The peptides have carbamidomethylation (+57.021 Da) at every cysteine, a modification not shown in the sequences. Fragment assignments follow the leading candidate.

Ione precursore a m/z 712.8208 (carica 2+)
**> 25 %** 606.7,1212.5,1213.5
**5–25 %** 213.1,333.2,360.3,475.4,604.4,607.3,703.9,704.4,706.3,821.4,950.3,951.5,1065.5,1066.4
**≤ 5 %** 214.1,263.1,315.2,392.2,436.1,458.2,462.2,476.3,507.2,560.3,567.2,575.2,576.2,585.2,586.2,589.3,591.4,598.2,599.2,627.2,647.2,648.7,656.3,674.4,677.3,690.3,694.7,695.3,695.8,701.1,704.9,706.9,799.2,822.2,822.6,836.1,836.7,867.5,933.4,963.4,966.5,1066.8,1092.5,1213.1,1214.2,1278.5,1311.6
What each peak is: b_2 (213.1), y_3 (333.2), b_3 (360.3), y_4 (462.2), b_4 (475.4), y_5 (591.4), b_5 (604.4), y_10++ (606.7), y_11++ (656.3), precursor-H2O++ (703.9), y_6 (706.3), y_7 (821.4), y_8 (950.3), y_8 isotope (951.5), b_8 (963.4), y_9 (1065.5), y_9 isotope (1066.4), b_9 (1092.5), y_10 (1212.5), b_11 (1278.5), y_11 (1311.6)
Peptide call: IVFDEDDEESVK
Conf.: 99%
Error: -5.9 ppm; Matched intensity: 64%; Bonds covered: 10 of 11; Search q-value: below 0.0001; Species: Prymnesium parvum; Neutral mass: 1423.627 Da; Stretches of unproven order: S10-V11

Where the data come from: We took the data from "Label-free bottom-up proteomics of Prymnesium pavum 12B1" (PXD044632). Sample origin: Prymnesium parvum. The peptides come from proteins digested with trypsin. MS2 spectra: CID, acquired on Orbitrap Fusion. Fragment masses are of low resolution, good to about 0.5 m/z.